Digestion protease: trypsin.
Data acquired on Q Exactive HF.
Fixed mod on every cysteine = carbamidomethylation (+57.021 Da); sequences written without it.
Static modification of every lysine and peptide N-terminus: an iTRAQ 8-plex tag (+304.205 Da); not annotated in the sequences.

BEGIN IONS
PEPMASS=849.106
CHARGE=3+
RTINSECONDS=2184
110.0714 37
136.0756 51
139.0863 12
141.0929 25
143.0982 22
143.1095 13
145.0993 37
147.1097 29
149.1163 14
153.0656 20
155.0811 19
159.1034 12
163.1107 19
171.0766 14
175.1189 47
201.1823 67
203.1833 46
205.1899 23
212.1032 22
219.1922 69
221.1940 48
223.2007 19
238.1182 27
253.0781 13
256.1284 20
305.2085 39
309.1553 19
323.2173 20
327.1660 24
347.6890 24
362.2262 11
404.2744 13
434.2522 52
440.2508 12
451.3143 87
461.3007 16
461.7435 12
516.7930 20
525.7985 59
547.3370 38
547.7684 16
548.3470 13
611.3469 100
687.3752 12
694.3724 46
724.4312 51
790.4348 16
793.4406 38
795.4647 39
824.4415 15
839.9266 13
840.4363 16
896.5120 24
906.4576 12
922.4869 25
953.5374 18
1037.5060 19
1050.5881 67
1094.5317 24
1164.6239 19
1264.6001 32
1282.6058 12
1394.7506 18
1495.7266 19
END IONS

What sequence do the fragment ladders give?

The precursor is at m/z 849.106, its charge is 3+, and its neutral mass is 2544.296 Da.

For the y series, read from the C-terminus and start from water plus a proton (19.018):
y1 451.3143: +432.2965 = K(+304.21)
y2 611.3469: +160.0326 = C(+57.02)
y3 724.4312: +113.0843 = L/I
y4 795.4647: +71.0335 = A
y5 896.5120: +101.0473 = T
y6 953.5374: +57.0254 = G
y7 1050.5881: +97.0507 = P
y8 1164.6239: +114.0358 = N
From the last y ion up to MH+: 1380.68 = a gap that this step does not resolve

Reading from the N-terminal end, the b series starts at a proton (1.007):
b1 434.2522: +433.2449 = E with the terminal +304.21
b2 547.3370: +113.0848 = L/I
b3 694.3724: +147.0354 = M(+15.99)
b4 793.4406: +99.0682 = V
b5 922.4869: +129.0463 = E
b6 1037.5060: +115.0191 = D
b7 1094.5317: +57.0257 = G
b9 1282.6058: +188.0741 = a gap that could be G + M, or S + T
b11 1495.7266: +213.1208 = a gap that could be G + R, or N + V

Joining the ladders at b 1282.6058 and y 1164.6239: 99.08 = V

Partial sequence: ELM(+15.99)VEDG{188.0741}VNPGTALCK. Read L as L or I.

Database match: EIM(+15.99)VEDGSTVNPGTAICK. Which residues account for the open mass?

188.0741 Da is ST, whose residues add up to 188.080.
The peptide's calculated mass is 2544.302 Da.

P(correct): 0.99
Annotation: 451.3143 -> y1; 611.3469 -> y2; 724.4312 -> y3; 795.4647 -> y4; 896.5120 -> y5; 953.5374 -> y6; 1050.5881 -> y7; 525.7985 -> y7++; 1164.6239 -> y8; 434.2522 -> b1; 547.3370 -> b2; 694.3724 -> b3; 793.4406 -> b4; 922.4869 -> b5; 1037.5060 -> b6; 1094.5317 -> b7; 1282.6058 -> b9; 1495.7266 -> b11; 440.2508 -> y5-NH3++; 516.7930 -> y7-H2O++; 1264.6001 -> b9-H2O; 155.0811 -> PG internal; 212.1032 -> NP internal; 238.1182 -> PGT-H2O internal; 256.1284 -> PGT internal; 327.1660 -> PGTA internal